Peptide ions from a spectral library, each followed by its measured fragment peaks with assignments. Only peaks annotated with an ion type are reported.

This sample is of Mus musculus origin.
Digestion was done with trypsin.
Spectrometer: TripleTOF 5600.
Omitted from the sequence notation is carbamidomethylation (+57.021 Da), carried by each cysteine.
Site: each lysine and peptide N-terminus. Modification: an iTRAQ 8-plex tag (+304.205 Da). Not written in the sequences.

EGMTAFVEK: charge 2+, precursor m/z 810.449
305.2096 4 cleaved tag
434.2549 11 b1
451.3136 12 y1
491.2758 4 b2
580.3716 2 y2
594.3292 3 a3
622.3135 6 b3
679.4243 2 y3
705.3467 3 b4-H2O
723.3707 5 b4
776.3861 3 b5-H2O
794.3971 10 b5
826.4944 3 y4
897.5436 3 y5
941.4701 7 b6
1040.5490 5 b7
1169.5763 4 b8
1169.6115 3 y8-NH3
1186.6418 7 y8
1619.8843 100 precursor
Match confidence: very high

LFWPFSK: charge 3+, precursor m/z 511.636
159.0928 100 imm. W
305.2105 24 cleaved tag
332.1578 2 int. PFS
390.2966 15 a1
418.2932 95 b1
451.3144 18 y1
537.3622 36 a2
538.3484 58 y2
565.3602 75 b2
667.4003 3 y3-H2O
685.4141 25 y3
723.4441 15 a3
751.4349 17 b3
782.4662 4 y4
Match confidence: very high

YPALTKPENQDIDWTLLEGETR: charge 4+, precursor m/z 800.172
175.1202 39 y1
276.1656 53 y2
305.2110 33 cleaved tag
440.2769 28 a1
462.2309 47 y4
468.2714 100 b1
591.2791 51 y5
636.3659 34 b3
704.3541 98 y6
817.4355 70 y7
832.4735 23 b5-H2O
918.4749 23 y8
933.5104 18 b11^2
1047.5587 40 b13^2
1104.5709 19 y9
1219.5771 19 y10
1282.8065 38 b6
Match confidence: very high